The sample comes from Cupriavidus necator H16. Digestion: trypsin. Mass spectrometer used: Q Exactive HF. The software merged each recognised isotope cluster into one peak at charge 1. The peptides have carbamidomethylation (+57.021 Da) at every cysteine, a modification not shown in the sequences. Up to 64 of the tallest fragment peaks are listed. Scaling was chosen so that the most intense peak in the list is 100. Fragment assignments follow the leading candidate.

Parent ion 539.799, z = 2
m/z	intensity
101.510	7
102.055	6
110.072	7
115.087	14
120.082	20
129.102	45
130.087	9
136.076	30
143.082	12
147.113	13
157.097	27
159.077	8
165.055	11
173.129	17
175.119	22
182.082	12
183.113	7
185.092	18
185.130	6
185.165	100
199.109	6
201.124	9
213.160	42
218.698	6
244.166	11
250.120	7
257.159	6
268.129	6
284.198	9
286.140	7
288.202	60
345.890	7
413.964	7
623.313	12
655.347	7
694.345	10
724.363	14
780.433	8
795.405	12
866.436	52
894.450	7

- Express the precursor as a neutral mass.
  In daltons, 1077.583, from (m/z − 1.00728) × 2.

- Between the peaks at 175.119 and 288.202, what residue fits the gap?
  Between the peaks lies a gap of 113.083, matching leucine or isoleucine (L/I), for which the residue mass is 113.084.

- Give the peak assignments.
  a(2)	185.17
y(2)	288.20
y(8)	866.44
b(2)	213.16
immonium Y	136.08
y(1)	175.12
y(6)	724.36
internal-AA-CO	115.09
y(7)	795.41
y(5)	623.31
internal-AA	143.08
b(3)	284.20
internal-GDL	286.14
internal-IA	185.13

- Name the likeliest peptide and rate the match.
    VIAATYGDLR [99%]

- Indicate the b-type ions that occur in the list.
  b2 and b3.